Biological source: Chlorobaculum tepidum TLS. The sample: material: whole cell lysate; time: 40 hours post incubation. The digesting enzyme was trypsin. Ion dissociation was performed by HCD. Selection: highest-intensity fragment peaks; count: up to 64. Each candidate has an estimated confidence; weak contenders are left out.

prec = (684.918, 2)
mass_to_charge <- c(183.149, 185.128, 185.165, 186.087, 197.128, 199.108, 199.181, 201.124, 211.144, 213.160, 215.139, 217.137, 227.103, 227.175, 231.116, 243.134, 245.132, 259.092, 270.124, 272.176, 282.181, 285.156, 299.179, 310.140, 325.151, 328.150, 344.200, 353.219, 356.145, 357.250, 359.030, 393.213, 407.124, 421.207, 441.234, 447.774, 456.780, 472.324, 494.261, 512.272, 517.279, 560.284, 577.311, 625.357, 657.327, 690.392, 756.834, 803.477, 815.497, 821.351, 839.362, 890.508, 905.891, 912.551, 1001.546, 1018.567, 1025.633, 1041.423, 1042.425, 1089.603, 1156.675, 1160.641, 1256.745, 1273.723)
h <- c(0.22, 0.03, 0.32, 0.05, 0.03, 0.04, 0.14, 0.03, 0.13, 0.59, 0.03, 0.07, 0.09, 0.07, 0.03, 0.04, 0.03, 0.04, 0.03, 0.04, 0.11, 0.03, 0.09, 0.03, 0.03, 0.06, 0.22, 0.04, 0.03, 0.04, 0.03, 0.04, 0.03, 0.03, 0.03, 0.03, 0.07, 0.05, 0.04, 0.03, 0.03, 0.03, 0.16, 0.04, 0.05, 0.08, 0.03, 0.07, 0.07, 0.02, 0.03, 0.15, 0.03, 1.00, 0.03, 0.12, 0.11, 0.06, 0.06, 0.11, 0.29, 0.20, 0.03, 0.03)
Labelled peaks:
mz,ion
472.324,y4
815.497,y7
912.551,y8
456.780,y8^2
1025.633,y9
1156.675,y10
213.160,b2
344.200,b3
447.774,y8-H2O^2
185.165,a2
183.149,int(LP-CO)
185.128,int(IA)
197.128,int(TI-H2O)
199.108,int(PE-CO)
199.181,int(LL-CO)
211.144,int(LP)
215.139,int(TI)
217.137,int(ML-CO)
227.103,int(PE)
227.175,int(LL)
231.116,int(VM)
245.132,int(ML)
310.140,int(PET-H2O)
328.150,int(PET)
441.234,int(LPET)
512.272,int(PETIA)
625.357,int(PETIAL)
What it could be:
1. IVMLPETIALLR (prob. 0.90)
Calculated monoisotopic mass: 1367.8210 Da
Explained intensity: 65%
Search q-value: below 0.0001
From protein: Molybdenum cofactor biosynthesis bifunctional protein (moaCB, P59014)
Observed mass: 1367.821 Da
Order taken from the database: I1-V2, E6-I8, A9-R12